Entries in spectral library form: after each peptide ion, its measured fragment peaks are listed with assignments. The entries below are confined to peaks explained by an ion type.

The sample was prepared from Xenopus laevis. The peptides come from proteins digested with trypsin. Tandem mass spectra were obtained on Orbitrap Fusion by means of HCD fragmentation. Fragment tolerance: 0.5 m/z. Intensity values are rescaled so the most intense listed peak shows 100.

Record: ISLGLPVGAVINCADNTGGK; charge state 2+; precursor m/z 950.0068
129.0 <23.55>[y1-H2O] 243.1 <13.01>[y3-H2O] 261.1 <11.52>[y3] 343.2 <21.46>[a4] 353.1 <22.78>[b4-H2O]
371.1 <44.63>[b4] 456.2 <19.56>[a5] 466.3 <7.76>[b5-H2O] 476.2 <11.29>[y5] 484.2 <8.72>[b5]
537.3 <9.64>[y11-H2O 2+] 708.4 <40.55>[y15 2+] 765.2 <17.71>[y8] 766.3 <6.04>[y8 isotope] 780.4 <6.54>[a9]
879.3 <23.68>[y9] 880.2 <7.48>[y9 isotope] 992.3 <28.69>[y10] 993.4 <17.71>[y10 isotope] 1091.5 <18.92>[y11]
1092.4 <10.29>[y11 isotope] 1162.5 <11.03>[y12] 1219.5 <36.72>[y13] 1220.5 <22.50>[y13 isotope] 1318.6 <8.77>[y14]
1319.5 <5.60>[y14 isotope] 1397.7 <6.48>[y15-H2O] 1398.6 <6.58>[y15-NH3] 1415.6 <100.00>[y15] 1416.5 <84.57>[y15 isotope]
1638.7 <7.20>[b17]
Confidence: 0.98